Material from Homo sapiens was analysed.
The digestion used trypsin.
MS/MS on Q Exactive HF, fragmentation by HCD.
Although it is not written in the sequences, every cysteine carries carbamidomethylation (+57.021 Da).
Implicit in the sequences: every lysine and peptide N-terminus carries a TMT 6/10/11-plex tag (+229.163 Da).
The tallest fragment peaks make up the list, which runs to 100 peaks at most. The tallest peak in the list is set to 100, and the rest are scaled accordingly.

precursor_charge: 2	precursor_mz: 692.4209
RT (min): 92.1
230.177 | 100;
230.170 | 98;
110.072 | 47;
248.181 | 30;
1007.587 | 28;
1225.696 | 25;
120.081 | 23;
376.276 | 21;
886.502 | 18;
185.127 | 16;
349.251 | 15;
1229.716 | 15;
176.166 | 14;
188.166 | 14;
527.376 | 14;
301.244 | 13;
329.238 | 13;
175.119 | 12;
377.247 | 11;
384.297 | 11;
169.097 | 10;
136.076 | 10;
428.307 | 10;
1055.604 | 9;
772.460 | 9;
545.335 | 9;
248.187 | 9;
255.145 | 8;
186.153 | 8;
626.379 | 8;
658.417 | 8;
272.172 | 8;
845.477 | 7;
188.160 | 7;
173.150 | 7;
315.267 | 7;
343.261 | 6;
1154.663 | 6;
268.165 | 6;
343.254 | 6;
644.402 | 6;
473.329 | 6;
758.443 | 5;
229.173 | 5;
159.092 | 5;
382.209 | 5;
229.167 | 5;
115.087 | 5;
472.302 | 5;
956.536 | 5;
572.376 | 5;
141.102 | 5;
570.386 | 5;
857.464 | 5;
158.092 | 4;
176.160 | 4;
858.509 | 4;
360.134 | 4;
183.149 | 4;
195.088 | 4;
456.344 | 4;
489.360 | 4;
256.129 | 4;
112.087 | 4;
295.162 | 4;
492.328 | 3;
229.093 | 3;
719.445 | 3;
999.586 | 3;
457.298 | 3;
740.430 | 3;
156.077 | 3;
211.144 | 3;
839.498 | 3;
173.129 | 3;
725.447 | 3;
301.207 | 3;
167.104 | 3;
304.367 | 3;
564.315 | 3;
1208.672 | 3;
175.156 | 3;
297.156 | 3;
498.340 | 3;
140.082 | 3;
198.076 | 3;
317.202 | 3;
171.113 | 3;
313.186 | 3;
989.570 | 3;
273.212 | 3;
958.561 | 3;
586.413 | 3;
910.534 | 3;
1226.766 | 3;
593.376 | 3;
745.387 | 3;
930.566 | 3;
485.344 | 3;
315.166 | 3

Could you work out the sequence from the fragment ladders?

Precursor m/z = 692.4209, charge = 2+, neutral mass = 1382.827 Da.

y series (read from the C-terminus; start 19.018, water plus a proton):
y1 175.119: +156.101 = R
y2 272.172: +97.053 = P
y4 498.340: +226.168 = perhaps L/I + L/I
y 857.464: +359.124 = a gap that this step does not resolve
y 956.536: +99.072 = V
y 1055.604: +99.068 = V
Subtract the last y ion from the whole peptide (MH+): 328.23 = V with the terminal +229.16

b series (read from the N-terminus; start 1.007, a proton):
b1 329.238: +328.231 = V with the terminal +229.16
b2 428.307: +99.069 = V
b3 527.376: +99.069 = V
b4 658.417: +131.041 = M
b5 772.460: +114.043 = N
b6 886.502: +114.042 = N
b7 999.586: +113.084 = L/I
How far from the last b ion to MH+ minus water? 366.24 = a gap that this step does not resolve

b 999.586 plus y 272.172 differs from the neutral mass plus two protons by 113.08 = L/I

The matching peptide is VVVMNNILPR; 1382.827 Da is its calculated mass. The steps do not tell L from I, so the letters chosen there are not shown by the ladders.

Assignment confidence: 99%
Peak annotations:
m/z 175.12: y1
m/z 272.17: y2
m/z 498.34: y4
m/z 857.46: y7
m/z 956.54: y8
m/z 1055.60: y9
m/z 329.24: b1
m/z 428.31: b2
m/z 527.38: b3
m/z 658.42: b4
m/z 772.46: b5
m/z 886.50: b6
m/z 999.59: b7
m/z 158.09: y1-NH3
m/z 255.15: y2-NH3
m/z 301.24: a1
m/z 858.51: a6
m/z 112.09: immonium R-NH3
m/z 230.17: intact tag